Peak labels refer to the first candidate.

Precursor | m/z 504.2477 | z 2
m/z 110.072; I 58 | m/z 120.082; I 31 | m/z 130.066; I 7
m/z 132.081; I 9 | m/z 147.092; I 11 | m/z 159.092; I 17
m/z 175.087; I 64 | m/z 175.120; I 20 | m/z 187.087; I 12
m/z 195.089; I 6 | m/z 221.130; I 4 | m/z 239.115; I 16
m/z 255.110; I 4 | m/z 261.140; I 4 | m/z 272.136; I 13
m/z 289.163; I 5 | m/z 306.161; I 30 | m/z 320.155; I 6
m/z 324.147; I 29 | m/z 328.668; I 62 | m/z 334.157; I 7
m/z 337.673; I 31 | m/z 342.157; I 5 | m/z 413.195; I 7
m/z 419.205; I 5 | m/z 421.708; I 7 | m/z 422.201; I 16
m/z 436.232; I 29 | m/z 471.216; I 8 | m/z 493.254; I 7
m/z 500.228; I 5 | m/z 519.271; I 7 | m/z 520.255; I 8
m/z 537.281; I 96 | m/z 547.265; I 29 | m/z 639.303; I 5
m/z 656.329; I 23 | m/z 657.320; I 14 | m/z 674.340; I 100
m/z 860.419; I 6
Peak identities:
y1 +R: 175.120
y2 +N: 289.163
y3 +F: 436.232
y4 +T: 537.281
y5 +H: 674.340
y5++: 337.673
y6 +W: 860.419
b2 +FW: 334.157
b3 +H: 471.216
y2-NH3: 272.136
y3-NH3: 419.205
y4-H2O: 519.271
y4-NH3: 520.255
y5-H2O: 656.329
y5-NH3: 657.320
y5-H2O++: 328.668
y6-H2O++: 421.708
y6-NH3++: 422.201
a2: 306.161
int HT: 239.115
int WH: 324.147
int HTFN: 500.228
immonium H: 110.072
immonium F: 120.082
immonium W: 159.092
Interpretation: FWHTFNR [99%]
Chemical formula: C49H62N14O10
Precursor error: +3.5 ppm
Backbone bonds with an ion: 6 of 6
Source protein: Spermatogenesis-associated protein 13 (SPATA13, Q96N96)
Location: 640-646
Taxon: Homo sapiens
Residues whose order the peaks leave open: none

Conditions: Organism(s): Homo sapiens. How were the ions fragmented? By HCD.